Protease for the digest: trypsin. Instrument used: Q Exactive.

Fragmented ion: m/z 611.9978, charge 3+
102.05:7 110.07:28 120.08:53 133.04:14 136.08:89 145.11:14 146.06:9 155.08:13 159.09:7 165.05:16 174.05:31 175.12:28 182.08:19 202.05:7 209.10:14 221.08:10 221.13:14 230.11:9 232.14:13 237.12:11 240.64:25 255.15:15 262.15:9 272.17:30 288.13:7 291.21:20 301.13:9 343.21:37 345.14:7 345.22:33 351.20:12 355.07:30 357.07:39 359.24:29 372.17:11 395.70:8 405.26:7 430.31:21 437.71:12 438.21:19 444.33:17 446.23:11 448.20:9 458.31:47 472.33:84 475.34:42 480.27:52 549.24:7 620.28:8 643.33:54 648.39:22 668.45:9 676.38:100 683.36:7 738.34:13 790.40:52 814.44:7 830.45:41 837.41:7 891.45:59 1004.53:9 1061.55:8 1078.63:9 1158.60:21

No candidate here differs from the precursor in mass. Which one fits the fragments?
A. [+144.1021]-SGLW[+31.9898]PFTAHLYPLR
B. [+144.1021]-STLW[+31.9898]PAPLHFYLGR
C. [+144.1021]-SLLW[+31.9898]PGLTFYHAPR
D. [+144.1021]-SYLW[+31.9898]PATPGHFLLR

It's C: [+144.1021]-SLLW[+31.9898]PGLTFYHAPR.

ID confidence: fairly high
Explained peaks:
ion	m/z
y1 +R	175.12
y2 +P	272.17
y3 +A	343.21
y4 +H	480.27
y4²⁺	240.64
y5 +Y	643.33
y6 +F	790.40
y6²⁺	395.70
y7 +T	891.45
y8 +L	1004.53
y9 +G	1061.55
y10 +P	1158.60
b1 +[+144.1021]-S	232.14
b2 +L	345.22
b3 +L	458.31
b4 +W[+31.9898]	676.38
b6 +PG	830.45
y2-NH3	255.15
y7-NH3²⁺	437.71
a3	430.31
a4	648.39
internal PG	155.08
internal HA	209.10
internal YH	301.13
internal YHA	372.17
internal FYH	448.20
internal TFYH	549.24
immonium H	110.07
immonium F	120.08
immonium Y	136.08
immonium W	159.09
whole tag	145.11